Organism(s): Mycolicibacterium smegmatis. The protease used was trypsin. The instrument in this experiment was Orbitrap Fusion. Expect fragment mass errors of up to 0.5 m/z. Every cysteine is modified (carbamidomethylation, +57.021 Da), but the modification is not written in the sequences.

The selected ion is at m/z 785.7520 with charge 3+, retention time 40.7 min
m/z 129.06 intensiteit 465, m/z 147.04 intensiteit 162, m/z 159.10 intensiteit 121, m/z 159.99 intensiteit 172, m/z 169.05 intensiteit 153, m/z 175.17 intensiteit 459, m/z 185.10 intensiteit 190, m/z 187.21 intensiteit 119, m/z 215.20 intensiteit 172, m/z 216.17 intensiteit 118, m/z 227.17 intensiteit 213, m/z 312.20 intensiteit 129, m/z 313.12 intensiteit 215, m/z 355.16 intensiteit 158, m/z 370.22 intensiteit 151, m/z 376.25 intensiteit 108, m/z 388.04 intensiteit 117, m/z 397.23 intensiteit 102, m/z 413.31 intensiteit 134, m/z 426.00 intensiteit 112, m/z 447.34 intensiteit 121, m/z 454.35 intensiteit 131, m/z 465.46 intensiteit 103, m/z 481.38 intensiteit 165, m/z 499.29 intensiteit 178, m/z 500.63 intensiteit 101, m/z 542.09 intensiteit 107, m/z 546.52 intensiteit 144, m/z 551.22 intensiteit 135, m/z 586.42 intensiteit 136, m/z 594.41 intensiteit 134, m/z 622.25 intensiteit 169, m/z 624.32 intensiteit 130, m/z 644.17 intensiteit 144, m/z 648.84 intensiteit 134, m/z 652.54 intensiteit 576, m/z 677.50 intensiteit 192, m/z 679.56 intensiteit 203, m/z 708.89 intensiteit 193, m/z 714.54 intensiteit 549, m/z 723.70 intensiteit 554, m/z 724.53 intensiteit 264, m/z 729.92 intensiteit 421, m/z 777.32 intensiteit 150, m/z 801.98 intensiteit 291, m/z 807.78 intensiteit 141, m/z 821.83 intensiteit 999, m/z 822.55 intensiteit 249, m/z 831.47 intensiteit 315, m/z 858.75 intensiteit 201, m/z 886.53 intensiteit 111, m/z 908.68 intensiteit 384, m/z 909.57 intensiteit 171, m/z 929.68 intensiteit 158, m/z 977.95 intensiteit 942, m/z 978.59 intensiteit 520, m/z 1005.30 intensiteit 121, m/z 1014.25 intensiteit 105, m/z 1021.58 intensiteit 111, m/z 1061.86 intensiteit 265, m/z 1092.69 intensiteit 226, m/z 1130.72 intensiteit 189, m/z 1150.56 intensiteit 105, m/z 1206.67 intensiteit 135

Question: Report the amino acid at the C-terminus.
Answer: Residue: lysine (K).

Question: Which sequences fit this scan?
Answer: ADPEKVNPNGGAIALGHPLGATGAK
Confidence: 99%
Other contenders: -

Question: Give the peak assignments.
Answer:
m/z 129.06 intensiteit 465 [y1-H2O], m/z 147.04 intensiteit 162 [y1], m/z 159.10 intensiteit 121 [a2], m/z 159.99 intensiteit 172 [unassigned], m/z 169.05 intensiteit 153 [unassigned], m/z 175.17 intensiteit 459 [unassigned], m/z 185.10 intensiteit 190 [unassigned], m/z 187.21 intensiteit 119 [b2], m/z 215.20 intensiteit 172 [unassigned], m/z 216.17 intensiteit 118 [unassigned], m/z 227.17 intensiteit 213 [unassigned], m/z 312.20 intensiteit 129 [unassigned], m/z 313.12 intensiteit 215 [unassigned], m/z 355.16 intensiteit 158 [unassigned], m/z 370.22 intensiteit 151 [unassigned], m/z 376.25 intensiteit 108 [y4], m/z 388.04 intensiteit 117 [unassigned], m/z 397.23 intensiteit 102 [unassigned], m/z 413.31 intensiteit 134 [b4], m/z 426.00 intensiteit 112 [unassigned], m/z 447.34 intensiteit 121 [y5], m/z 454.35 intensiteit 131 [unassigned], m/z 465.46 intensiteit 103 [unassigned], m/z 481.38 intensiteit 165 [unassigned], m/z 499.29 intensiteit 178 [unassigned], m/z 500.63 intensiteit 101 [unassigned], m/z 542.09 intensiteit 107 [unassigned], m/z 546.52 intensiteit 144 [unassigned], m/z 551.22 intensiteit 135 [unassigned], m/z 586.42 intensiteit 136 [unassigned], m/z 594.41 intensiteit 134 [unassigned], m/z 622.25 intensiteit 169 [unassigned], m/z 624.32 intensiteit 130 [unassigned], m/z 644.17 intensiteit 144 [unassigned], m/z 648.84 intensiteit 134 [unassigned], m/z 652.54 intensiteit 576 [unassigned], m/z 677.50 intensiteit 192 [unassigned], m/z 679.56 intensiteit 203 [unassigned], m/z 708.89 intensiteit 193 [unassigned], m/z 714.54 intensiteit 549 [y8], m/z 723.70 intensiteit 554 [unassigned], m/z 724.53 intensiteit 264 [unassigned], m/z 729.92 intensiteit 421 [unassigned], m/z 777.32 intensiteit 150 [unassigned], m/z 801.98 intensiteit 291 [unassigned], m/z 807.78 intensiteit 141 [unassigned], m/z 821.83 intensiteit 999 [b17++], m/z 822.55 intensiteit 249 [unassigned], m/z 831.47 intensiteit 315 [unassigned], m/z 858.75 intensiteit 201 [y19++], m/z 886.53 intensiteit 111 [unassigned], m/z 908.68 intensiteit 384 [y10], m/z 909.57 intensiteit 171 [y10 iso1], m/z 929.68 intensiteit 158 [unassigned], m/z 977.95 intensiteit 942 [unassigned], m/z 978.59 intensiteit 520 [unassigned], m/z 1005.30 intensiteit 121 [unassigned], m/z 1014.25 intensiteit 105 [unassigned], m/z 1021.58 intensiteit 111 [y11], m/z 1061.86 intensiteit 265 [unassigned], m/z 1092.69 intensiteit 226 [y12], m/z 1130.72 intensiteit 189 [unassigned], m/z 1150.56 intensiteit 105 [b12], m/z 1206.67 intensiteit 135 [unassigned]

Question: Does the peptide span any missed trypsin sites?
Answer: The count is 1, after K5.